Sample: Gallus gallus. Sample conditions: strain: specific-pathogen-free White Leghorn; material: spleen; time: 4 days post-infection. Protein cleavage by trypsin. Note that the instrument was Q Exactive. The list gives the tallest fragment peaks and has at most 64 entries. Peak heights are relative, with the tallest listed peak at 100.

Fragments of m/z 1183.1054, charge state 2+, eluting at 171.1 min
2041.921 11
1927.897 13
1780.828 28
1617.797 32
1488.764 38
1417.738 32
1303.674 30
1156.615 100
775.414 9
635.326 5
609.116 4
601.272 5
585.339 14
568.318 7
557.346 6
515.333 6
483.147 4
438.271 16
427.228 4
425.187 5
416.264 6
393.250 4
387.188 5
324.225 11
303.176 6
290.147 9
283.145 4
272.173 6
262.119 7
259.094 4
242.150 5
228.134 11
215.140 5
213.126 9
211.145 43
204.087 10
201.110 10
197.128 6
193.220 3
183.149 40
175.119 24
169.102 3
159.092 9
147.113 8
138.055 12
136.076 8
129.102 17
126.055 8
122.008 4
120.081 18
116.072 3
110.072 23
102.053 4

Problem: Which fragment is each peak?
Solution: 175.119 y1 | 303.176 y2 | 416.264 y3 | 515.333 y4 | 775.414 y6 | 1156.615 y10 | 1303.674 y11 | 1417.738 y12 | 1488.764 y13 | 1617.797 y14 | 211.145 b2 | 324.225 b3 | 438.271 b4 | 585.339 b5 | 568.318 b5-NH3 | 183.149 a2 | 557.346 a5 | 228.134 IN internal | 242.150 IQ internal | 262.119 NF internal | 120.081 immonium F | 136.076 immonium Y

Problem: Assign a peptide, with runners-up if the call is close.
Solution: PIINFYEANFPANVMEVIQR (confidence 0.99)

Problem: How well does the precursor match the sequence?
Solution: The m/z should be 1183.1041 in theory, so the error is +1.1 ppm.

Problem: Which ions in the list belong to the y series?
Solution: y1, y2, y3, y4, y6, y10, y11, y12, y13 and y14.

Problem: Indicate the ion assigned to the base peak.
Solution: m/z 1156.615 represents y10, namely the last 10 residues (PANVMEVIQR), charge 1+.

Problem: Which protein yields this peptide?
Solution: Probable ATP-dependent RNA helicase DDX5 (DDX5, A0A3S5ZPN3), residues 88 to 107 (other genes whose proteins hold it: 1).